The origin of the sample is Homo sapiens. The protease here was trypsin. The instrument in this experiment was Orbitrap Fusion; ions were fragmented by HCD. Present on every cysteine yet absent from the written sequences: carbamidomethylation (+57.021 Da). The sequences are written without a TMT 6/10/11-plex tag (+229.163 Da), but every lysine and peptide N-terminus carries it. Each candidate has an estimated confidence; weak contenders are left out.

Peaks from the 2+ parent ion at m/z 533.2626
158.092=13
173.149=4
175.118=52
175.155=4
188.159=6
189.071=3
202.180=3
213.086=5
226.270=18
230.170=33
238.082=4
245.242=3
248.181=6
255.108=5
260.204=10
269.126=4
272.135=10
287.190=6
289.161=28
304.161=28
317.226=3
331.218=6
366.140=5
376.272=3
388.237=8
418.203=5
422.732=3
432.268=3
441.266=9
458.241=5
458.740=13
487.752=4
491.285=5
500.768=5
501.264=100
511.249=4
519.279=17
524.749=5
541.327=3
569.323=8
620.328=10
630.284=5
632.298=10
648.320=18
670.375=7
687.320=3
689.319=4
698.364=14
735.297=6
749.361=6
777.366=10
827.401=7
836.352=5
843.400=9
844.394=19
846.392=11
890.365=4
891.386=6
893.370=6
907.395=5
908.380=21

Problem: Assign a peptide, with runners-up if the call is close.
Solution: TGMEENR
ID confidence: 98%

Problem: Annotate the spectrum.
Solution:
b3-H2O: 501.264
y1: 175.118
tag ion: 230.170
y2: 289.161
b4: 648.320
b3: 519.279
y1-NH3: 158.092
y2-NH3: 272.135
b5: 777.366
a4: 620.328
b2: 388.237
b1: 331.218
y3: 418.203
p-NH3++: 524.749
a3: 491.285

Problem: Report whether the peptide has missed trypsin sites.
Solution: No.

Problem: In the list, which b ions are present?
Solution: b1, b2, b3, b4 and b5.